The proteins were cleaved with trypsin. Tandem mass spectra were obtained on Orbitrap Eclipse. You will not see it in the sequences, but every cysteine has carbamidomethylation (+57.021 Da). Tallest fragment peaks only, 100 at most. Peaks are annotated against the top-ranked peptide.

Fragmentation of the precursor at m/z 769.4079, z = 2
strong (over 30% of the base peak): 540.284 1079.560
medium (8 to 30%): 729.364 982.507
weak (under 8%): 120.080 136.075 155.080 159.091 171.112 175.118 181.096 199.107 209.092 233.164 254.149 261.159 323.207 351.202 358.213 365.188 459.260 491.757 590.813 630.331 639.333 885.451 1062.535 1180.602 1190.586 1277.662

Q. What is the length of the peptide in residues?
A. A total of 15 residues.

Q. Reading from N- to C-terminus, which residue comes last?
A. R = arginine.

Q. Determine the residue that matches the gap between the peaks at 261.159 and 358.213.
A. A gap of 97.054 fits proline (P), residue mass 97.053.

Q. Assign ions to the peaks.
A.
| m/z | ion |
|---|---|
| 175.118 | y1+ +R |
| 729.364 | y7+ |
| 365.188 | y7++ |
| 885.451 | y9+ +GV |
| 982.507 | y10+ +P |
| 491.757 | y10++ |
| 1079.560 | y11+ +P |
| 540.284 | y11++ |
| 1180.602 | y12+ +T |
| 590.813 | y12++ |
| 1277.662 | y13+ +P |
| 639.333 | y13++ |
| 261.159 | b2+ +FL |
| 358.213 | b3+ +P |
| 459.260 | b4+ +T |
| 1062.535 | y11-NH3+ |
| 630.331 | y13-H2O++ |
| 233.164 | a2+ |
| 155.080 | int. PG |
| 171.112 | int. PT-CO |
| 181.096 | int. PT-H2O |
| 199.107 | int. PT |
| 254.149 | int. PGV |
| 351.202 | int. PPGV |
| 120.080 | imm. F |

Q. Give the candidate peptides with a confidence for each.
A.
1. FLPTPPGVPANSGQR, probability 0.99